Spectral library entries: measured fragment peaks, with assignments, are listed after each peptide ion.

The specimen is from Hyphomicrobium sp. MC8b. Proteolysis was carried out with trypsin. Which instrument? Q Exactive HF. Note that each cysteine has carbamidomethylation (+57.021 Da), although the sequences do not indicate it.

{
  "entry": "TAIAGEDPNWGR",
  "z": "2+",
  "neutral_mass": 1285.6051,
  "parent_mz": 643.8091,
  "MZ": [101.072,102.055,115.087,120.081,129.066,129.102,136.075,144.065,145.097,147.113,155.082,157.097,157.134,158.092,159.076,171.112,173.092,175.118,185.128,187.071,189.087,196.144,197.128,198.123,199.071,212.101,213.123,214.155,226.118,232.140,241.154,258.146,286.174,288.119,373.133,398.178,418.222,428.176,458.308,472.778,612.287,629.315,727.326,744.336,745.424,785.378,916.479,930.407,944.549,1001.445,1044.553,1059.567,1060.587,1114.529,1130.607],
  "rel_int": [12,3,2,3,5,42,3,5,26,2,2,10,11,2,3,2,42,14,11,7,2,3,5,2,2,4,2,5,10,5,5,6,13,2,2,2,2,7,3,2,8,100,2,6,18,3,5,21,8,24,2,6,3,3,6],
  "annotation": ["int AG-CO","immonium E","","","int AG","","","","a2","","b2-H2O","","int AI-CO","y1-NH3","int GE-CO","","b2","y1","int AI","int GE","","","","","","int PN","","","","y2","","","b3","","int AGED","","y3","","","","y5-NH3","y5","y6-NH3","y6","","","","y8","","y9","","","","y10",""]
}
Confidence: confident

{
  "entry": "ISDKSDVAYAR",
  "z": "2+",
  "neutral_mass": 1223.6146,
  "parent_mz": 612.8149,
  "MZ": [86.097,129.092,129.102,129.113,130.085,136.076,158.091,173.128,175.119,184.108,201.123,226.118,244.129,246.155,255.144,295.138,313.150,331.161,357.067,392.195,409.219,446.190,455.245,480.255,512.754,556.275,579.326,694.354,763.368,781.227,781.383,909.466,1024.510,1111.540],
  "rel_int": [50,4,100,4,3,9,3,11,18,3,3,21,15,8,3,3,9,4,3,5,4,3,13,26,5,15,50,36,9,5,95,16,16,18],
  "annotation": ["immonium L/I","","","immonium R","","immonium Y","y1-NH3","a2","y1","","b2","","int DK","y2","","","int SDK-H2O","int SDK","","y3-NH3","y3","int DKSD","y8++","y4","y9++","y10++","y5","y6","y7-H2O","","y7","y8","y9","y10"]
}
Confidence: confident